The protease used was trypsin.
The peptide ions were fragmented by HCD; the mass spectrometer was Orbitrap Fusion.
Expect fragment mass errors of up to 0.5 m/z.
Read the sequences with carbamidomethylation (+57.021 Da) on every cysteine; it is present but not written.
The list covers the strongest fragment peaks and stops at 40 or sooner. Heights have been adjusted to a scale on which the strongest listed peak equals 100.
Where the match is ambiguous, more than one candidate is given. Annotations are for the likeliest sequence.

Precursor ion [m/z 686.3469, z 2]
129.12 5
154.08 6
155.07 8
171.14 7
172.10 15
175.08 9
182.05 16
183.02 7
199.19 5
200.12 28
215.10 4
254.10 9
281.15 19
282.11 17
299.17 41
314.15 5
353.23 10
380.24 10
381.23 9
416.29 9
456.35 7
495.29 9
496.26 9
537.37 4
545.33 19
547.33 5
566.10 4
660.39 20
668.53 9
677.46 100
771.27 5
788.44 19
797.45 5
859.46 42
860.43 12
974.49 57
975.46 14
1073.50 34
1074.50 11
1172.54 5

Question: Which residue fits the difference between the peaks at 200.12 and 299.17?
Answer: The match is valine (V): gap 99.05, residue mass 99.07.

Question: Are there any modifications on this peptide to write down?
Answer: Modifications to report: none.

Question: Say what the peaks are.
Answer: 175.08 -> y1 | 416.29 -> y3 | 545.33 -> y4 | 660.39 -> y5 | 788.44 -> y6 | 859.46 -> y7 | 974.49 -> y8 | 1073.50 -> y9 | 537.37 -> y9++ | 1172.54 -> y10 | 200.12 -> b2 | 299.17 -> b3 | 771.27 -> y6-NH3 | 182.05 -> b2-H2O | 281.15 -> b3-H2O | 380.24 -> b4-H2O | 495.29 -> b5-H2O | 496.26 -> b5-NH3 | 172.10 -> a2 | 677.46 -> p-H2O++ | 860.43 -> y7 isotope | 975.46 -> y8 isotope | 1074.50 -> y9 isotope

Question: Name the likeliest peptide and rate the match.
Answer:
1) QAVVDAQDEQLR (confidence 99%)